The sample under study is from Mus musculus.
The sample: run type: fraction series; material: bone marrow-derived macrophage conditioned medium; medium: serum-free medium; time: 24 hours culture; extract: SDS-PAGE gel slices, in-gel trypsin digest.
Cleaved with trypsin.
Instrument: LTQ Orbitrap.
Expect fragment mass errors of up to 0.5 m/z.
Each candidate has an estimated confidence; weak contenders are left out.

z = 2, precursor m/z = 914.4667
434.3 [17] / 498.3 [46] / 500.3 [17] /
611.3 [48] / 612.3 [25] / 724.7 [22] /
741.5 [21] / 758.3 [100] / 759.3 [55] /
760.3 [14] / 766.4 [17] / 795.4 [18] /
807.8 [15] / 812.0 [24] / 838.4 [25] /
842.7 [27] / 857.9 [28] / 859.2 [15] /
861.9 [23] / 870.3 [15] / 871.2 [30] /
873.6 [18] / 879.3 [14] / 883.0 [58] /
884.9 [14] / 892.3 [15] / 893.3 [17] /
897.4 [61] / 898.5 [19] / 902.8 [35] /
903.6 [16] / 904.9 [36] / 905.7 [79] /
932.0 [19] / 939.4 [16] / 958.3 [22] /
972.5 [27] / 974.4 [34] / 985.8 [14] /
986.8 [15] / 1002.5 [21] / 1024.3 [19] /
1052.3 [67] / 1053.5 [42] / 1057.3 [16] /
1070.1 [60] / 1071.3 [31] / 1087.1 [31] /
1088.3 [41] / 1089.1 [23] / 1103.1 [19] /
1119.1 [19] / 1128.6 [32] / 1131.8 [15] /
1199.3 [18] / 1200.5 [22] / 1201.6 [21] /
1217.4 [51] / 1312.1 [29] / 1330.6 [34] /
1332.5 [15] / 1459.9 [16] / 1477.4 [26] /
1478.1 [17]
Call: GATIVDALDTLFIM(ox)GM(ox)K
Conf.: 99%
Mods: oxidation on M14 and oxidation on M16 | Formula: C80H134N18O26S2 | Monoisotopic mass: 1826.9158 Da | Bonds covered: 8 of 16 | Order not fixed by the main ion series: G1-A7, G15-K17
Annotation:
y4: 498.3
y5: 611.3
y6: 758.3
y7: 871.2
y8: 972.5
y9: 1087.1
y10: 1200.5
b12: 1217.4
b13: 1330.6
b14: 1477.4
b10-H2O: 939.4
b11-H2O: 1052.3
b12-H2O: 1199.3
y5 13C: 612.3
y6 13C: 759.3
y10 13C: 1201.6